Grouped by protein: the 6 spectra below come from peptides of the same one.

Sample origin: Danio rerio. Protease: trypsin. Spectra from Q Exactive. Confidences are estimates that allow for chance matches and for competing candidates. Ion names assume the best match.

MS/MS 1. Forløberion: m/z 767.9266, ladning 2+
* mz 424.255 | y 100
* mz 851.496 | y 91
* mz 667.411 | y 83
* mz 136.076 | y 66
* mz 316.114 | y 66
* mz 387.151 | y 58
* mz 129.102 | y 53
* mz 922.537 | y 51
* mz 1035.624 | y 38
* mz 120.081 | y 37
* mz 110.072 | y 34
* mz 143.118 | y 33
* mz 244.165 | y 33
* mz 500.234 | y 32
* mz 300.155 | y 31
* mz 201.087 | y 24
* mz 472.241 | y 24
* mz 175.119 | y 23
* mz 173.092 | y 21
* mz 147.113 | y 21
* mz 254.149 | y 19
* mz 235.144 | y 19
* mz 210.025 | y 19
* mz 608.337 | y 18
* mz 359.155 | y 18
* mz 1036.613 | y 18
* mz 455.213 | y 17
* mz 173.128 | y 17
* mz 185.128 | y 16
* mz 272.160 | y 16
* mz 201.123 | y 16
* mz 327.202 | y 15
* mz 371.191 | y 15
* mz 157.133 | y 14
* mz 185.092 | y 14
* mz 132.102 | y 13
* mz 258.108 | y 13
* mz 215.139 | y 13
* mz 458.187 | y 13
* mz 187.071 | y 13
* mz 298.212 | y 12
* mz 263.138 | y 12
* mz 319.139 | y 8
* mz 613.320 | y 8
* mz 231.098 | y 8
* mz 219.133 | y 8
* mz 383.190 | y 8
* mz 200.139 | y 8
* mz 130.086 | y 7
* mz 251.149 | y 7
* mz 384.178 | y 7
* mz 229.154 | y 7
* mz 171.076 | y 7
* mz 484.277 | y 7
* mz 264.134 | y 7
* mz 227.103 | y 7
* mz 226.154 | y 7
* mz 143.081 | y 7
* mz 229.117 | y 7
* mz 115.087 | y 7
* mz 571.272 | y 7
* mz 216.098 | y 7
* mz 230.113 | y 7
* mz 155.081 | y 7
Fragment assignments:
y(1): 147.113
y(2): 244.165
y(6): 667.411
y(8): 851.496
y(9): 922.537
y(10): 1035.624
b(2): 201.087
b(3): 316.114
b(4): 387.151
b(5): 500.234
b(6): 613.320
y(1)-H2O: 129.102
y(1)-NH3: 130.086
y(2)-H2O: 226.154
a(2): 173.092
a(4): 359.155
a(5): 472.241
internal ALL: 298.212
internal DAL: 300.155
internal PTK: 327.202
internal SPPT: 383.190
internal PPTK: 424.255
internal PSPPTK: 608.337
Candidate sequences:
* AEDALLAPSPPTKPK [99%]

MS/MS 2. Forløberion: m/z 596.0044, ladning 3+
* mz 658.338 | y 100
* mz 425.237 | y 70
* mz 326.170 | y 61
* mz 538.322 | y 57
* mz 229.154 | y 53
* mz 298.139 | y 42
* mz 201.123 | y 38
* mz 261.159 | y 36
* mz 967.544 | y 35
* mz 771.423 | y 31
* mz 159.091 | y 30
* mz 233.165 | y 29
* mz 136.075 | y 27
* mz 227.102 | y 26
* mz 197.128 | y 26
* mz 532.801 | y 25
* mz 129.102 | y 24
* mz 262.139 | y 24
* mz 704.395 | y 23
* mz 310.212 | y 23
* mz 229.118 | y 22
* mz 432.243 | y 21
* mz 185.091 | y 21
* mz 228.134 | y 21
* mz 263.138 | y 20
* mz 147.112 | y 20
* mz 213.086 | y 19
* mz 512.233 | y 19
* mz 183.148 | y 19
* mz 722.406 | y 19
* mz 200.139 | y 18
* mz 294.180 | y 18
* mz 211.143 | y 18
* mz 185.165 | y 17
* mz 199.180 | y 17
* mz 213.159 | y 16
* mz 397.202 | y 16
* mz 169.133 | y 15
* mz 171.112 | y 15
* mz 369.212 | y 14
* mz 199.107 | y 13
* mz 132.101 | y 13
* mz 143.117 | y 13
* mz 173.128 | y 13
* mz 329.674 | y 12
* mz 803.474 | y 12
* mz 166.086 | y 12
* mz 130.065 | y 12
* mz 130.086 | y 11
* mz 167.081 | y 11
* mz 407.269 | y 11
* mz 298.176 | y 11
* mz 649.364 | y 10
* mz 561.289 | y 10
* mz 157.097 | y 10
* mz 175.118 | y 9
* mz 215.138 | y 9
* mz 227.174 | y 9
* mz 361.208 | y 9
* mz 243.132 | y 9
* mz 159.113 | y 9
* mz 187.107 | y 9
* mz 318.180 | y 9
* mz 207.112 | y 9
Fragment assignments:
y(1): 147.112
y(2): 262.139
y(3): 361.208
y(4): 432.243
y(5): 561.289
y(6): 658.338
y(6)^2: 329.674
y(7): 771.423
y(9): 967.544
y(10)^2: 532.801
b(2): 213.086
b(3): 326.170
b(4): 425.237
b(5): 538.322
b(7): 722.406
y(1)-H2O: 129.102
y(1)-NH3: 130.086
b(7)-H2O: 704.395
a(2): 185.091
a(3): 298.176
internal AV-CO: 143.117
internal PV-CO: 169.133
internal AV: 171.112
internal PI-CO: 183.148
internal IV-CO: 185.165
internal PV: 197.128
internal PE-CO: 199.107
internal PI: 211.143
internal IV: 213.159
internal PE: 227.102
internal PPV: 294.180
internal PEA: 298.139
internal PIV: 310.212
internal PEAVD: 512.233
Candidate sequences:
* DPIVLPSPPVLPEAVDK [99%]

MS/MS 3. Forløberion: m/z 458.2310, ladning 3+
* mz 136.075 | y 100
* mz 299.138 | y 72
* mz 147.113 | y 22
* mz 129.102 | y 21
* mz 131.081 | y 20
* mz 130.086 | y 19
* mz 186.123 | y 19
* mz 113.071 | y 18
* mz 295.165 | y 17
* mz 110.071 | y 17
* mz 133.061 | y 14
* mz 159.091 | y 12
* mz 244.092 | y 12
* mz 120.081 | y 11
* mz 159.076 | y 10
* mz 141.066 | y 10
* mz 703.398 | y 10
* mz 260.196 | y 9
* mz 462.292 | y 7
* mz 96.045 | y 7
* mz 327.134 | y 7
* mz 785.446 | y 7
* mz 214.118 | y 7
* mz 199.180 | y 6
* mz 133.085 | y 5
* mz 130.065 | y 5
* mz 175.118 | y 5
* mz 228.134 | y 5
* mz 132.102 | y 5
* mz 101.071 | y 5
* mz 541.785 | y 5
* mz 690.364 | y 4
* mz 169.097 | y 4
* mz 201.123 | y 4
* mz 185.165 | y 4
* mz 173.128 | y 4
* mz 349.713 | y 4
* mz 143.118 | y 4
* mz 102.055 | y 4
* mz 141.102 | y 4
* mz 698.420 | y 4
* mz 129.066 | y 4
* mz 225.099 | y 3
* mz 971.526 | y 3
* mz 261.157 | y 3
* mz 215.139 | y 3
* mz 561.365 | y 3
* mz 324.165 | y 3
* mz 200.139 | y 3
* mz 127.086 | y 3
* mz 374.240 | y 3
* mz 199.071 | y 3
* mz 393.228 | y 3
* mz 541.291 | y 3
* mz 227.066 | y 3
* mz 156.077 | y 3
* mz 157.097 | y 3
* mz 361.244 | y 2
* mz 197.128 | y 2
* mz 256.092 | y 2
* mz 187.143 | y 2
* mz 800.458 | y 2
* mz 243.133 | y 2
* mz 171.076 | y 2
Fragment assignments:
y(1): 147.113
y(2): 260.196
y(3): 361.244
y(4): 462.292
y(5): 561.365
y(6): 698.420
y(6)^2: 349.713
y(7): 785.446
y(7)^2: 393.228
y(8): 971.526
b(2): 159.076
y(1)-H2O: 129.102
y(1)-NH3: 130.086
y(9)-H2O^2: 541.291
y(9)-NH3^2: 541.785
b(2)-H2O: 141.066
b(3)-H2O: 256.092
a(2): 131.081
internal SHV: 324.165
imm(Q): 101.071
imm(H): 110.071
imm(W): 159.091
Candidate sequences:
* GTDQWSHVTTIK [90%]

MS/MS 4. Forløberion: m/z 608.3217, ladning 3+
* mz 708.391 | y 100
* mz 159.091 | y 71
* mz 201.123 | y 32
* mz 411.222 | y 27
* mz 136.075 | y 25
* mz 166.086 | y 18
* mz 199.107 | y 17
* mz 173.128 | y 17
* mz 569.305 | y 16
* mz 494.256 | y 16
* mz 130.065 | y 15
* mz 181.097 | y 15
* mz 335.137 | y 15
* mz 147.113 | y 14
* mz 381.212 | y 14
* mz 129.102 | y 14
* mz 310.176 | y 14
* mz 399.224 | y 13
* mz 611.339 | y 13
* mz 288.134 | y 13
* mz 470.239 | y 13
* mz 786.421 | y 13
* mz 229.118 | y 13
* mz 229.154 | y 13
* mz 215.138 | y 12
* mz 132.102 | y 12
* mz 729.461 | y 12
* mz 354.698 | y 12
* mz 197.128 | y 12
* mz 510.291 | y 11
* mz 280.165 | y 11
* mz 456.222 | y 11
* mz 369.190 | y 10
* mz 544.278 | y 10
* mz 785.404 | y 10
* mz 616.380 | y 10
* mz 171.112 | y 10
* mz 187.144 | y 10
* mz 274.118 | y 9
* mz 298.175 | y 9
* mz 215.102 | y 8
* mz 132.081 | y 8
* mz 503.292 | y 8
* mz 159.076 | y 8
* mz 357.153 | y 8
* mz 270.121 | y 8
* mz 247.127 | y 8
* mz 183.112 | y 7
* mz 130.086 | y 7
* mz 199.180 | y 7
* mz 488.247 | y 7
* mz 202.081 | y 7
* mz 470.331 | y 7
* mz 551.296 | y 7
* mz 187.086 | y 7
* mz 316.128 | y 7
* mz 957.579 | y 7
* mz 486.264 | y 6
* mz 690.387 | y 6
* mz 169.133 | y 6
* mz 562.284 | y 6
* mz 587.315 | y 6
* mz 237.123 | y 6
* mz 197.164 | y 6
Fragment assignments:
y(1): 147.113
y(2): 310.176
y(3): 411.222
y(4): 510.291
y(5): 611.339
y(6): 708.391
y(6)^2: 354.698
b(2): 201.123
b(4): 488.247
b(5): 587.315
y(1)-H2O: 129.102
y(1)-NH3: 130.086
y(6)-H2O: 690.387
b(2)-H2O: 183.112
b(3)-H2O: 369.190
b(4)-H2O: 470.239
b(5)-H2O: 569.305
a(2): 173.128
internal PT-CO: 171.112
internal PT-H2O: 181.097
internal PT: 199.107
internal SN: 202.081
internal VD: 215.102
internal WT-H2O: 270.121
internal SW: 274.118
internal PTV-H2O: 280.165
internal WT: 288.134
internal PTV: 298.175
internal PTVT: 399.224
internal PTVTY: 562.284
imm(Y): 136.075
imm(W): 159.091
Candidate sequences:
* LSWTVVDSNIPTVTYK [99%]

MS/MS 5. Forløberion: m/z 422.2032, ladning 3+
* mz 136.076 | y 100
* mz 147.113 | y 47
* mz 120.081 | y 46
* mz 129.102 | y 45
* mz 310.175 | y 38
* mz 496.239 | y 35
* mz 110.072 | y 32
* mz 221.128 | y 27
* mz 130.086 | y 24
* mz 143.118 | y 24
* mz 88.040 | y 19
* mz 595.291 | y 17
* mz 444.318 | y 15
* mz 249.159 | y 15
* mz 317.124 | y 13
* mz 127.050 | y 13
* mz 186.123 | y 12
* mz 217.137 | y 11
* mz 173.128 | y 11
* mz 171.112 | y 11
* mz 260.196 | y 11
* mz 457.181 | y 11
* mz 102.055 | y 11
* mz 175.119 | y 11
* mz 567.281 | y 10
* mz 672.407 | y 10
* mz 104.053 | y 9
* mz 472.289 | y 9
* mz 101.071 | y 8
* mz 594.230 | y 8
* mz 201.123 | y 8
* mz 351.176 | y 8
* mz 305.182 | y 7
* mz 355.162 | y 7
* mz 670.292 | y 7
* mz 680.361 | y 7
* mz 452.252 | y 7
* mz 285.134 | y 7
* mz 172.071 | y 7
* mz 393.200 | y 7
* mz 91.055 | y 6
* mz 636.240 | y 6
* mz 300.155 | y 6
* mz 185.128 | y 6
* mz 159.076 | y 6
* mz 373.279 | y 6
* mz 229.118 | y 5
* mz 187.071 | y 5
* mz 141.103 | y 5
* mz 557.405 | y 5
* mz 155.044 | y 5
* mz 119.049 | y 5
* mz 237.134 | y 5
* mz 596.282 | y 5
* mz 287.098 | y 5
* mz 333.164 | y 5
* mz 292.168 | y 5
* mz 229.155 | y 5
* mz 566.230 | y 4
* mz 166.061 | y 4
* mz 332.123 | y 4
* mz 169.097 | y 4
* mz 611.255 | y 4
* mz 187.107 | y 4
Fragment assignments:
y(1): 147.113
y(2): 310.175
y(4): 496.239
b(3): 351.176
b(6): 670.292
y(1)-H2O: 129.102
y(1)-NH3: 130.086
b(3)-H2O: 333.164
a(2): 186.123
internal GE-CO: 159.076
internal GE: 187.071
internal VH: 237.134
internal HF: 285.134
internal HFGD: 457.181
imm(D): 88.040
imm(E): 102.055
imm(H): 110.072
imm(F): 120.081
imm(Y): 136.076
Candidate sequences:
* NVHFGDVGEYK [99%]

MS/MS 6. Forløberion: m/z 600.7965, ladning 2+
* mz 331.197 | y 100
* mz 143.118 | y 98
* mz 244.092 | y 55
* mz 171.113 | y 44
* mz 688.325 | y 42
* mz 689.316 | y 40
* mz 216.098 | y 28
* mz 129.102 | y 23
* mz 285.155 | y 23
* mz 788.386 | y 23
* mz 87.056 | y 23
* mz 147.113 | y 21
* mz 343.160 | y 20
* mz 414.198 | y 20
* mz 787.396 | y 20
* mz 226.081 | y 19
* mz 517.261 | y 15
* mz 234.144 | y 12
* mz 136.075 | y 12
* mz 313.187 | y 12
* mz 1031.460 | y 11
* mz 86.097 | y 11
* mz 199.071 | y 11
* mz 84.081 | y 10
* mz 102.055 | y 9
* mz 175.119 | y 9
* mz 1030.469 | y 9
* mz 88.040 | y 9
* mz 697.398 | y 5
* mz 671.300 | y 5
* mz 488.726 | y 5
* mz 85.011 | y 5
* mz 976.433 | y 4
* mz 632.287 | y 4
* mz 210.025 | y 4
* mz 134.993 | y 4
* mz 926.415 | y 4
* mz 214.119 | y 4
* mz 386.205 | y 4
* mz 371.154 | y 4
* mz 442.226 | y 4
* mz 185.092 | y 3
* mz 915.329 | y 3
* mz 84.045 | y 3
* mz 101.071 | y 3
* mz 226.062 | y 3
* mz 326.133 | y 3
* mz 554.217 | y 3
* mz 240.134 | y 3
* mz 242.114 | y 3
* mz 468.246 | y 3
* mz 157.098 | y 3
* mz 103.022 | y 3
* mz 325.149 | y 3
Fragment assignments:
y(1): 147.113
y(2): 234.144
y(3): 331.197
y(5): 517.261
y(7): 688.325
y(8): 787.396
b(2): 171.113
b(3): 285.155
b(4): 414.198
y(1)-H2O: 129.102
y(3)-H2O: 313.187
y(4)-H2O: 442.226
y(7)-NH3: 671.300
a(2): 143.118
a(4): 386.205
internal VG: 157.098
internal PS: 185.092
internal VN: 214.119
internal NE-CO: 216.098
internal NE-H2O: 226.081
internal NE: 244.092
internal VNE-H2O: 325.149
internal VNE: 343.160
internal GEPS: 371.154
imm(E-H2O): 84.045
imm(K-NH3): 84.081
imm(N): 87.056
imm(E): 102.055
Candidate sequences:
* AVNEVGNGEPSK [99%]

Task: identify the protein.
Titin isoform X1 (ttn.1, A0AC58GHJ4).